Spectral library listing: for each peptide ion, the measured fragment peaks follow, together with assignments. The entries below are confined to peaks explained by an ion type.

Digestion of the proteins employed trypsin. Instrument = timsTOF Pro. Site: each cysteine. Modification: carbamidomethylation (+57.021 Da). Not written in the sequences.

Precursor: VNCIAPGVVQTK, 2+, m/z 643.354
246.130 47 internal CI-CO
274.125 38 internal CI
275.083 44 internal NC
358.206 41 y(3)-H2O
374.151 205 b(3)
376.219 62 y(3)
388.165 39 internal NCI
442.212 44 internal CIAP
459.202 44 internal NCIA
475.288 107 y(4)
481.281 39 internal PGVVQ
487.236 41 b(4)
631.379 86 y(6)
728.432 999 y(7)
781.451 40 y(8)-H2O
799.470 674 y(8)
912.554 164 y(9)
1072.585 157 y(10)
Conf.: almost certain, 99%

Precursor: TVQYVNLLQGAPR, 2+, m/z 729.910
272.177 59 y(2)
292.130 165 internal QY
329.184 365 b(3)
391.198 114 internal VQY
400.230 122 y(4)
464.251 90 a(4)
492.245 210 b(4)
505.238 124 internal QYVN
528.289 483 y(5)
563.319 95 a(5)
573.302 67 b(5)-H2O
591.313 169 b(5)
641.371 763 y(6)
705.352 62 b(6)
721.401 144 parent-NH3++
754.461 278 y(7)
800.436 60 b(7)-H2O
818.447 90 b(7)
868.503 999 y(8)
967.568 545 y(9)
1130.635 525 y(10)
1258.692 550 y(11)
Conf.: almost certain, 99%